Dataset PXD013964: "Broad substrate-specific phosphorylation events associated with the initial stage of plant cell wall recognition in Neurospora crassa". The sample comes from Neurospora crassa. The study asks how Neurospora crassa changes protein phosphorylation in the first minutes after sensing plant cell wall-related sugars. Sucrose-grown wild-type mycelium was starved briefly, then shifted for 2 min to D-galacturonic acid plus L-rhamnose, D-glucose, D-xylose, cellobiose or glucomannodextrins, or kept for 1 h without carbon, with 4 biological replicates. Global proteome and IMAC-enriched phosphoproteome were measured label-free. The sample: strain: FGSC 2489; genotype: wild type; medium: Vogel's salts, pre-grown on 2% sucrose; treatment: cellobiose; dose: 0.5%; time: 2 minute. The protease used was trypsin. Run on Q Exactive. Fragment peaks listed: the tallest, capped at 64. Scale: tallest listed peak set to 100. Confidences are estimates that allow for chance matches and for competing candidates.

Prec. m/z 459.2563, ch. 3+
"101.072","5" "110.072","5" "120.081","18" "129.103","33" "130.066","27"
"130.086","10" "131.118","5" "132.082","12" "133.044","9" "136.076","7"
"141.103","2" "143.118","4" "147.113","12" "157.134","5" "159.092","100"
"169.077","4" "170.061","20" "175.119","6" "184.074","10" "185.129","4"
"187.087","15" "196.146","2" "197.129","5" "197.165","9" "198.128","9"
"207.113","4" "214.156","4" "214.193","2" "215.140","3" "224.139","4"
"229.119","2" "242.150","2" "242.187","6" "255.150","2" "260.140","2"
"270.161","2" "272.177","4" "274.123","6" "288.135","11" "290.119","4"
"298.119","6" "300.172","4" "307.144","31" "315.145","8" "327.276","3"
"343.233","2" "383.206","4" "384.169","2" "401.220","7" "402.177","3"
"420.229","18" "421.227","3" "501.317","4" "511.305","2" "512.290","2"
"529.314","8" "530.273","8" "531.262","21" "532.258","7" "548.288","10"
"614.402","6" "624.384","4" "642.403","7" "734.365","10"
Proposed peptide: KLTWLWQLC(cam)K
Confidence: 99%
Molecular formula: C66H102N16O14S
Precursor mass error: -0.8 ppm
Matched intensity: 64%
Cleavages seen: 8 of 9
Protein match: Cullin-1 (cul-1, V5IP38)
Organism: Neurospora crassa
Residues the ladder does not order: K1-L2
Explained peaks: y1 (147.113), y2 (307.144), y3 (420.229), y4 (548.288), y5 (734.365), b2 (242.187), b3 (343.233), b4 (529.314), b5 (642.403), y1-H2O (129.103), y1-NH3 (130.086), y2-NH3 (290.119), y4-H2O (530.273), y4-NH3 (531.262), b4-H2O (511.305), b4-NH3 (512.290), b5-H2O (624.384), a2 (214.193), a4 (501.317), a5 (614.402), int. LT-H2O (197.129), int. QL-CO (214.156), int. LT (215.140), int. QL (242.150), int. TW-CO (260.140), int. WL-CO (272.177), int. LC(cam) (274.123), int. TW (288.135), int. WL (300.172), int. WQ (315.145), int. LTW-H2O (383.206), int. LTW (401.220), Q immonium (101.072), C(cam) immonium (133.044), W immonium (159.092)